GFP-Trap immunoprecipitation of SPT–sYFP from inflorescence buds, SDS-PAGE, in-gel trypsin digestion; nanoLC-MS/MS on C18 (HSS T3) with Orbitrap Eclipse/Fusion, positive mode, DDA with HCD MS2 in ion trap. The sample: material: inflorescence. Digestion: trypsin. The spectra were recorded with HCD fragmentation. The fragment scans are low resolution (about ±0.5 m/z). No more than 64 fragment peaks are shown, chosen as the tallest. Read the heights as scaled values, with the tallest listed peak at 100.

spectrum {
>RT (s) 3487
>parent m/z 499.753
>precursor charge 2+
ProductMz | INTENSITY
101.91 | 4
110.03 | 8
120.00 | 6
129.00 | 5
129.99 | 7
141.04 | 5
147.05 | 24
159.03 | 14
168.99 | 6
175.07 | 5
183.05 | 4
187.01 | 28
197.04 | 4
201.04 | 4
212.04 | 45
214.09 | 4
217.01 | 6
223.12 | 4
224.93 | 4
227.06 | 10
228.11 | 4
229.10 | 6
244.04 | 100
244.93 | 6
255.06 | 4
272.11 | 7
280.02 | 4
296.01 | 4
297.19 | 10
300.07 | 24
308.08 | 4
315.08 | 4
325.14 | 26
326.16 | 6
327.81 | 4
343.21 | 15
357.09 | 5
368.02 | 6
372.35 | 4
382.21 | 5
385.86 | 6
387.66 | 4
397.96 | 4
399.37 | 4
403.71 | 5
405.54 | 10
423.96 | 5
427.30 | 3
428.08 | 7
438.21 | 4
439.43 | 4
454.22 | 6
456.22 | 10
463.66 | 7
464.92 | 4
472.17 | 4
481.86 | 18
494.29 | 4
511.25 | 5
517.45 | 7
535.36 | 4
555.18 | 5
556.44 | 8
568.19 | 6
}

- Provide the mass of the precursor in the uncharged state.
  M = (m/z − 1.00728) × 2 = 997.491 Da.

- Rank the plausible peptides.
  GEIMPNIPQ
Confidence in the match: 0.99
Runners-up: n/a

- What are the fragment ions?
  y2 244.04, b2 187.01, b3 300.07, y1 147.05, a2 159.03, y2-NH3 227.06, y1-NH3 129.99, a3 272.11, y5 568.19, b2-H2O 168.99, y1-H2O 129.00, y3 357.09

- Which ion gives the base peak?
  At m/z 244.04 the ion is y2, which denotes the last 2 residues (PQ), charge 1+.

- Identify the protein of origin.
  Maltose/maltodextrin-binding periplasmic protein (malE, P0AEX9, Escherichia coli), residues 353 to 361.

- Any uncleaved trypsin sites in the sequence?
  Missed cleavages: none.